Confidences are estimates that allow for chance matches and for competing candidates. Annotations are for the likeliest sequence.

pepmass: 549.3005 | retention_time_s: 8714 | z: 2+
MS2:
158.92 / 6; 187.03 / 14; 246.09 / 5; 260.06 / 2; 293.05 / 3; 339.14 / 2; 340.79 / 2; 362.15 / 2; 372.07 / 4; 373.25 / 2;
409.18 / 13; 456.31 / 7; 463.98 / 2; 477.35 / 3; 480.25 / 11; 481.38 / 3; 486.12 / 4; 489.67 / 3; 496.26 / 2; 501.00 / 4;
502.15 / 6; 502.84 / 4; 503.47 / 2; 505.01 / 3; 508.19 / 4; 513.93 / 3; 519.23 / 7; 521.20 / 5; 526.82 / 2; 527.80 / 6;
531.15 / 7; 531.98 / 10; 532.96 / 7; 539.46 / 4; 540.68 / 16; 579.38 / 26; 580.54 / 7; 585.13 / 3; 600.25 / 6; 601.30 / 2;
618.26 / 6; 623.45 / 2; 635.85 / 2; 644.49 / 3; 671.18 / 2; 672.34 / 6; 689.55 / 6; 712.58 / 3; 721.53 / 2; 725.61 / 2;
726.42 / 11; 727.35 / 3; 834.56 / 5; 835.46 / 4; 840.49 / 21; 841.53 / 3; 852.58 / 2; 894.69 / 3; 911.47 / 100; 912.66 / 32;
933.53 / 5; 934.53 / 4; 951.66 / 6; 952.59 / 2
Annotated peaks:
b2: 187.03
y2: 246.09
b4: 372.07
y3: 409.18
y4: 480.25
y4 M+1: 481.38
b5-NH3: 502.15
b5: 519.23
y5: 579.38
y5 M+1: 580.54
b6-H2O: 600.25
b6: 618.26
b7-NH3: 672.34
y6: 726.42
y6 M+1: 727.35
y7: 840.49
y7 M+1: 841.53
y8: 911.47
y8 M+1: 912.66
b9-H2O: 933.53
Proposed sequence: SVANFVAYVK (confidence 99%)
Formula: C52H80N12O14; Precursor error: -4.8 ppm; Matched intensity: 63%; Cleavages seen: 7 of 9; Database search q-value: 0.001; Precursor neutral mass: 1096.586 Da; Order taken from the database: S1-V2, V9-K10

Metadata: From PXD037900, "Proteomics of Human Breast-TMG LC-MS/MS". The study characterises the proteome of decellularized normal human breast tissue extracellular matrix and the tissue matrix gel hydrogel derived from it, to check that the hydrogel preserves native matrix proteins, especially collagens. Breast tissue from two mastectomy patients was decellularized, freeze-dried and analysed by LC-MS/MS. These runs cover the decellularized matrix samples. Triton X-100 decellularization, freeze-drying; urea/ProteaseMAX solubilization, DTT/chloroacetamide, trypsin/LysC digestion, C18 SPE cleanup; nanoLC (PepMap C18) on LTQ-Orbitrap Elite, data-dependent MS/MS. Conditions of this sample: organism: Homo sapiens; material: decellularized breast tissue extracellular matrix; method: nanoLC-MS/MS, LTQ-Orbitrap Elite. Enzyme used for proteolysis: trypsin. How were the ions fragmented? By CID. Fragment m/z values are accurate only to about 0.5.